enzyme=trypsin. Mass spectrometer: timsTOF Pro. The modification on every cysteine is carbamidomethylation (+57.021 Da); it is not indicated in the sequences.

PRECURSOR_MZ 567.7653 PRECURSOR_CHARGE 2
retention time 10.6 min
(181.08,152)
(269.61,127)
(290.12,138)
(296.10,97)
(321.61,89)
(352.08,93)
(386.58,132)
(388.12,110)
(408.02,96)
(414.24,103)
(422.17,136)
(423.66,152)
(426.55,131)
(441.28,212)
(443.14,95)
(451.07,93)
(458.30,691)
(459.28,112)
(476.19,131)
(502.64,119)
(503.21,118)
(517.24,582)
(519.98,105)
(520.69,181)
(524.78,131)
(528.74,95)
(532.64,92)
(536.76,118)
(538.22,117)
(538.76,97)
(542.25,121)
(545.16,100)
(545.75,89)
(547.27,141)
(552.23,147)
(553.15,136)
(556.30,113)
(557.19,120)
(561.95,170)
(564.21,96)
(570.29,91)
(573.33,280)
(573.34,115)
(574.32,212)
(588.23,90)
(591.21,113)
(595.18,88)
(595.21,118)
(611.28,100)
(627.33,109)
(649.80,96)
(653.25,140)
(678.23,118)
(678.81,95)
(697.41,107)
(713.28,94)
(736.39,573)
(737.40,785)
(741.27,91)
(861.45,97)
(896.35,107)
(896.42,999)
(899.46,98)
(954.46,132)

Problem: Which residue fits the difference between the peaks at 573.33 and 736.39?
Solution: A residue mass of 163.06, that of tyrosine (Y), matches the observed gap of 163.06.

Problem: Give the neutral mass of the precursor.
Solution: Subtract 1.00728 from the m/z and multiply the result by 2: 1133.516 Da.

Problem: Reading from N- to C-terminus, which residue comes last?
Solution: R (arginine).

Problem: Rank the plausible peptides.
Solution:
1. THCYDGLLR - very high, 99%

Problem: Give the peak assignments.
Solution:
| m/z | ion |
|---|---|
| 441.28 | y4-17 |
| 458.30 | y4 |
| 517.24 | y8^2 |
| 556.30 | y5-17 |
| 573.33 | y5 |
| 736.39 | y6 |
| 896.42 | y7 |

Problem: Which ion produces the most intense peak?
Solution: The signal at m/z 896.42 is annotated y7: the last 7 residues (CYDGLLR), charge 1+.

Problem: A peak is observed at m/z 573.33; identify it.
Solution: For m/z 573.33, the assignment is y5: the last 5 residues (DGLLR), charge 1+.